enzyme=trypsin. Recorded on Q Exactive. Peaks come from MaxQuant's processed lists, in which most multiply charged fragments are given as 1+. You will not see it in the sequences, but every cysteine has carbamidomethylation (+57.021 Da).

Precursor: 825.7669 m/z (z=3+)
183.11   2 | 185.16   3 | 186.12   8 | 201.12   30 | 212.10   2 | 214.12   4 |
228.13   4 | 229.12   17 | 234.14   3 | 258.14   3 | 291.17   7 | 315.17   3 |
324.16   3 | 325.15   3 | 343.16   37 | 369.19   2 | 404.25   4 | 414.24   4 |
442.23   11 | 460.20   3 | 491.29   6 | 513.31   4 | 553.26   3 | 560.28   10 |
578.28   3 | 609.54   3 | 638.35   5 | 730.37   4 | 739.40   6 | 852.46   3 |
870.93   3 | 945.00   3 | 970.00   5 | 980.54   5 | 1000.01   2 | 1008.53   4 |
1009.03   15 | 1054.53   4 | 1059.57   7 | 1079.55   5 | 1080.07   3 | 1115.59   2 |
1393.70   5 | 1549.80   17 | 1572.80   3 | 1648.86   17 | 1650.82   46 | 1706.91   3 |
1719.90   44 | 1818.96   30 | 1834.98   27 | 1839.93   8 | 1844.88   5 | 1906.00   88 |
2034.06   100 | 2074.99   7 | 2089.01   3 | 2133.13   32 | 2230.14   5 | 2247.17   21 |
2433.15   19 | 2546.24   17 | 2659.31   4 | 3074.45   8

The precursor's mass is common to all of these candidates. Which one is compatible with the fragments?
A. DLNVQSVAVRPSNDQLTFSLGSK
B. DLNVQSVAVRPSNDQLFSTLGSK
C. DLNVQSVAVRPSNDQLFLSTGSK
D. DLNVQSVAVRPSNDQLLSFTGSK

DLNVQSVAVRPSNDQLTFSLGSK, labeled A. The b and y ions that match come to 19 for A, 17 for B, 16 for C and 16 for D.

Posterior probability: 99%
Assignments: int(NV-CO) = 186.12 | a2+ = 201.12 | int(NV) = 214.12 | int(LN) = 228.13 | b2+ = 229.12 | y2+ = 234.14 | int(SVA) = 258.14 | y3+ = 291.17 | a3+ = 315.17 | b3-H2O+ = 325.15 | b3+ = 343.16 | y4+ = 404.25 | a4+ = 414.24 | b4+ = 442.23 | y5+ = 491.29 | b5-NH3+ = 553.26 | y6+ = 638.35 | y7+ = 739.40 | y18-NH3++ = 945.00 | y9+ = 980.54 | y19-H2O++ = 1008.53 | y19-NH3++ = 1009.03 | y13+ = 1393.70 | y14+ = 1549.80 | y15+ = 1648.86 | y16+ = 1719.90 | y17+ = 1818.96 | y18+ = 1906.00 | y19+ = 2034.06 | y20+ = 2133.13 | y21-NH3+ = 2230.14 | y21+ = 2247.17